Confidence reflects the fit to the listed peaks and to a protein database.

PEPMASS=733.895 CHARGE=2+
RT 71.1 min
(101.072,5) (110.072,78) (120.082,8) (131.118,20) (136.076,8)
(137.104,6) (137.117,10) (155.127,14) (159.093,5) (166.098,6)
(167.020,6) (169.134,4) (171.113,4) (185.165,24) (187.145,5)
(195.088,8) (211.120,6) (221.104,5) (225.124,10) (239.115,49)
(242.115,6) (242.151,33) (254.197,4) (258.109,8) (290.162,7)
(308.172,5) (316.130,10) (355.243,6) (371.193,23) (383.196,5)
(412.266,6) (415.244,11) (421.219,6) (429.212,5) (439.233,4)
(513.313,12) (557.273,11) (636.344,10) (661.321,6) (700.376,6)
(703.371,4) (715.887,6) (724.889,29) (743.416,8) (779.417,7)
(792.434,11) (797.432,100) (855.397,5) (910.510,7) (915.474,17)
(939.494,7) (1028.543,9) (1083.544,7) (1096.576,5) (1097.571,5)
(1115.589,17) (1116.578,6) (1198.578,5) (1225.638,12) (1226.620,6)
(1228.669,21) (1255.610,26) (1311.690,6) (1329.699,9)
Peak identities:
110.072  imm. H
239.115  b2
724.889  p-18(2+)
1228.669  y12
915.474  y9
1115.589  y11
155.127  y1
513.313  y5
137.117  y1-18
1329.699  y13
1028.543  y10
743.416  y7
412.266  y4
355.243  y3
211.120  a2
421.219  b4-18
1311.690  y13-18
1097.571  y11-18
221.104  b2-18
855.397  b8
254.197  y2
439.233  b4
First choice: HTLSIGDMVTGTVK[Label:13C(6)15N(2)] - 0.99
Elemental formula: C56[13C]6H107N15[15N]2O21S
Explained intensity: 41%
Bond coverage: 12 of 13
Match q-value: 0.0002
Organism: Homo sapiens

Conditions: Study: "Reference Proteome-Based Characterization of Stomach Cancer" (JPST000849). The sample was obtained from Homo sapiens. The sample: strain: SNU-16; material: cells; health: stomach cancer; fraction: fraction 6. Digestion: trypsin. These are HCD spectra acquired on Q Exactive.